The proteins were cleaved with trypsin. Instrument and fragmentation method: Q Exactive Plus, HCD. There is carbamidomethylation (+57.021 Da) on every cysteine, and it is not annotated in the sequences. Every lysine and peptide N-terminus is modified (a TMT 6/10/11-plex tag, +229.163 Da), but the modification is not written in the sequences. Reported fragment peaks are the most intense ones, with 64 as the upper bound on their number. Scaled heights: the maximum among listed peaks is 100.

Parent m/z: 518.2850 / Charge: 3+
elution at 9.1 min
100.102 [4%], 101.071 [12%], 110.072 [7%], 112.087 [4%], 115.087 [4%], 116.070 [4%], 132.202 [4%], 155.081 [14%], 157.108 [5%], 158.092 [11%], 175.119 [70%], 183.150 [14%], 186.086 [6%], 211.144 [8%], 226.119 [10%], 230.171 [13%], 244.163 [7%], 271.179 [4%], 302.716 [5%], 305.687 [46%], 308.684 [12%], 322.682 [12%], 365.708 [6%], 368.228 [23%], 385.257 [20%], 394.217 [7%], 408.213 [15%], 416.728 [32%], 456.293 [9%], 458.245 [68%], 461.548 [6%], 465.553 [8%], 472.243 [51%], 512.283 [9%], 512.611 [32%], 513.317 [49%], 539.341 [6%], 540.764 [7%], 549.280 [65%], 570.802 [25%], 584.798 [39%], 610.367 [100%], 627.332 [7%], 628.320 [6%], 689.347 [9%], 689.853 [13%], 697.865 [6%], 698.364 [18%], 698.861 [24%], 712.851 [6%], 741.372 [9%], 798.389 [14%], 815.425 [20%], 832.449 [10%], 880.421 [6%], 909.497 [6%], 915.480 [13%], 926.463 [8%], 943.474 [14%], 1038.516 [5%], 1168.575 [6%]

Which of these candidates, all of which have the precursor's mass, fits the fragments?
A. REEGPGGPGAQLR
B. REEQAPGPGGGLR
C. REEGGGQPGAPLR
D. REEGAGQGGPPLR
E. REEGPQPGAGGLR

C, peptide REEGGGQPGAPLR.

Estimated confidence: 0.99
Assigned peaks: 175.119 y1 | 385.257 y3 | 456.293 y4 | 513.317 y5 | 610.367 y6 | 305.687 y6++ | 909.497 y10 | 322.682 b3++ | 815.425 b6 | 408.213 b6++ | 943.474 b7 | 472.243 b7++ | 549.280 b9++ | 584.798 b10++ | 157.108 y1-H2O | 158.092 y1-NH3 | 271.179 y2-NH3 | 368.228 y3-NH3 | 627.332 b3-NH3 | 741.372 b5-NH3 | 798.389 b6-NH3 | 540.764 b9-NH3++ | 915.480 a7 | 512.283 parent-H2O+++ | 512.611 parent-NH3+++ | 155.081 internal PG | 183.150 internal PL-CO | 186.086 internal GQ | 211.144 internal PL | 226.119 internal QP | 101.071 imm Q | 112.087 imm R-NH3 | 230.171 tag ion